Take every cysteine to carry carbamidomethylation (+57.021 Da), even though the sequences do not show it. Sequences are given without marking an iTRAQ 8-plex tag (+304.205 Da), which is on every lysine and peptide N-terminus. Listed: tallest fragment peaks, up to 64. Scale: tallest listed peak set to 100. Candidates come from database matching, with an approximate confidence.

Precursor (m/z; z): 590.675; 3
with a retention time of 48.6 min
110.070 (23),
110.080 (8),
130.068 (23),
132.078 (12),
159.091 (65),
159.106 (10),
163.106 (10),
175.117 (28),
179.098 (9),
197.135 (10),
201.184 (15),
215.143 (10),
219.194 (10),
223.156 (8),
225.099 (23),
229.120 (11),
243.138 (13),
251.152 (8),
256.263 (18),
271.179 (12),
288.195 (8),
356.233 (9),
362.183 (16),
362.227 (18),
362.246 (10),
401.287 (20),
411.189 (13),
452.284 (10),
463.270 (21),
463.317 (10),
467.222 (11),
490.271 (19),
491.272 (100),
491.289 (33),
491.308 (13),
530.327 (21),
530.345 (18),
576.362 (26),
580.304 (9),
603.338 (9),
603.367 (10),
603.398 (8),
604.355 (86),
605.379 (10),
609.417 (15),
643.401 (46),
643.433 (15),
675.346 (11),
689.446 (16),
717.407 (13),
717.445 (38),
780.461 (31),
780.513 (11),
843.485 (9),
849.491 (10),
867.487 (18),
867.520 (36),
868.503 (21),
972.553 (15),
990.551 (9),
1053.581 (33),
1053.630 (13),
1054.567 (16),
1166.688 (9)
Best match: GEILWSHLELLR
Match confidence: firm
Chemical formula: C75[13C]7H132N21[15N]O21; Monoisotopic mass: 1769.0143 Da; Matched intensity: 55%; Species: Felis catus; Order taken from the database: none
Peak annotations: 175.12: y1 +R; 401.29: y3 +LL; 530.33: y4 +E; 643.40: y5 +L; 780.46: y6 +H; 867.52: y7 +S; 1053.58: y8 +W; 1166.69: y9 +L; 362.23: b1 +G; 491.27: b2 +E; 604.36: b3 +I; 717.45: b4 +L; 990.55: b6 +WS; 271.18: y2-NH3; 849.49: y7-H2O; 972.55: b6-H2O; 576.36: a3; 689.45: a4; 225.10: SH internal; 467.22: SHLE internal; 110.07: H immonium; 159.09: W immonium

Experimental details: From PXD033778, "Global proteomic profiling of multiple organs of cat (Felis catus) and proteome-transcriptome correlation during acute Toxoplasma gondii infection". Species: Felis catus. Recorded for this sample: time: 7 days post-infection. Proteins were proteolysed with trypsin. Instrument of acquisition: TripleTOF 5600.